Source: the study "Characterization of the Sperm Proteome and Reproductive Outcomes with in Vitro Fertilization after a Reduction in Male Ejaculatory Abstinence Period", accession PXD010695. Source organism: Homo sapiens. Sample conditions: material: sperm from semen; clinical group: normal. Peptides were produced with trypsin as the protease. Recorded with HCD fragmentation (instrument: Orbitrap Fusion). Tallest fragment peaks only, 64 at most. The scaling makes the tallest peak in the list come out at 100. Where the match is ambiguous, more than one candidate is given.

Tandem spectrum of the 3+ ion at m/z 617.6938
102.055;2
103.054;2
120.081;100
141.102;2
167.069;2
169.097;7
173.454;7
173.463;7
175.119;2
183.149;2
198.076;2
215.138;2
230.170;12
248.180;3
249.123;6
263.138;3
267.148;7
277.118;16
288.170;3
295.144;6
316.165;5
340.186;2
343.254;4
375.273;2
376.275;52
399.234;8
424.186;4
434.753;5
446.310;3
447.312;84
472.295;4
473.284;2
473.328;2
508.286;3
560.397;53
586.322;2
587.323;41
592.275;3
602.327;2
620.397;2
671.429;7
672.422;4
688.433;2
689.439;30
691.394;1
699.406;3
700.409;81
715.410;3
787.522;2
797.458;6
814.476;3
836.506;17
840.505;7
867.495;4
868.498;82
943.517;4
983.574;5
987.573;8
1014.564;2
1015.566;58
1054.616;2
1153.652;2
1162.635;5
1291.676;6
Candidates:
1. [+229.1629]-LEDIPAFFELAK[+229.1629] | 0.99
Monoisotopic mass: 1850.0595 Da; Error: +0.0 ppm; Intensity explained: 89%; Backbone bonds with an ion: 11 of 11; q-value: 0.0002; From protein: Tetratricopeptide repeat protein 21A (TTC21A, Q8NDW8); Species: Homo sapiens; Neutral mass: 1850.060 Da; Stretches of unproven order: none
Peak assignments: 376.275 is y1, 447.312 is y2, 560.397 is y3, 689.439 is y4, 836.506 is y5, 983.574 is y6, 1054.616 is y7, 343.254 is b1, 472.295 is b2, 587.323 is b3, 700.409 is b4, 797.458 is b5, 868.498 is b6, 1015.566 is b7, 1162.635 is b8, 1291.676 is b9, 671.429 is y4-H2O, 840.505 is a6, 987.573 is a7, 141.102 is int PA-CO, 169.097 is int PA, 249.123 is int FE-CO, 267.148 is int FF-CO, 277.118 is int FE, 295.144 is int FF, 316.165 is int PAF, 424.186 is int FFE, 592.275 is int PAFFE, 102.055 is immonium E, 120.081 is immonium F, 230.170 is whole tag